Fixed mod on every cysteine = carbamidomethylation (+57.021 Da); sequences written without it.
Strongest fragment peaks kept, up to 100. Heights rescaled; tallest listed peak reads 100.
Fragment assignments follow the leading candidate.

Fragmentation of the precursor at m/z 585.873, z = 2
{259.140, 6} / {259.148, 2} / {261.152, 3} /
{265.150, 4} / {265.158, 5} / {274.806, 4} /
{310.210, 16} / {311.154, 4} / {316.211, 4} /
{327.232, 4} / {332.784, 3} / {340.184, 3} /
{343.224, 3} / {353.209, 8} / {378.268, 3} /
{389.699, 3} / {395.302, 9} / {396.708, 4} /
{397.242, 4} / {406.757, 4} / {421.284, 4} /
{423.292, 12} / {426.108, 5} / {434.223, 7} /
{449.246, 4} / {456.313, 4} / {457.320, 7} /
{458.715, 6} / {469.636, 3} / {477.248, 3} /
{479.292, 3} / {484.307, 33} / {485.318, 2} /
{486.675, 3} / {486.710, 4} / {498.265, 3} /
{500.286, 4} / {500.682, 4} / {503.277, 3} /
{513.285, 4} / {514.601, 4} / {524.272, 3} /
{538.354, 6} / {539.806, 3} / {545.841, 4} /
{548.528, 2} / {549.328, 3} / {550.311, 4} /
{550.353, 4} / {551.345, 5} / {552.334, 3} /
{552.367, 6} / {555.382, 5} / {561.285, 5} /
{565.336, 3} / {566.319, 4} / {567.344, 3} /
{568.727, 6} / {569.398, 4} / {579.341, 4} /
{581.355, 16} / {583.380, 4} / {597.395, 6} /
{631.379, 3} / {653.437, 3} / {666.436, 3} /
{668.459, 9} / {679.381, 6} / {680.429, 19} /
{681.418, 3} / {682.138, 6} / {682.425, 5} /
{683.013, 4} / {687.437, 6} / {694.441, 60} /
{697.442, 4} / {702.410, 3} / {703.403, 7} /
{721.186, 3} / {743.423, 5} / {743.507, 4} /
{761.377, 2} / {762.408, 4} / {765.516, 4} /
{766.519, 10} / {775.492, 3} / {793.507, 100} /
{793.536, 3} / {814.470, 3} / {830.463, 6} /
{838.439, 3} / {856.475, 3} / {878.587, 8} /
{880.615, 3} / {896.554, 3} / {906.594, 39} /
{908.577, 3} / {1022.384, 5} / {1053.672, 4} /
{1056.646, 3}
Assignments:
265.150: y2
687.437: y6
484.307: b4
581.355: b5
694.441: b6
793.507: b7
906.594: b8
1053.672: b9
353.209: b3-H2O
775.492: b7-H2O
343.224: a3
456.313: a4
765.516: a7
310.210: internal PLV
423.292: internal IPLV
Proposed peptide: KELIPLVLFV, probability 0.99
Modified residues: none | Chemical formula: C59H99N11O13 | Monoisotopic mass: 1169.7424 Da | Matched intensity: 46% | Cleavages seen: 6 of 9 | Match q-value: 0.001 | Neutral mass: 1169.731 Da

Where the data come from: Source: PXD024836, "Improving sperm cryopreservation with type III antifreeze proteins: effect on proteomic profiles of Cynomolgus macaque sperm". Experimental condition: organism: Macaca fascicularis; material: sperm. The protease here was trypsin. Source instrument: timsTOF Pro.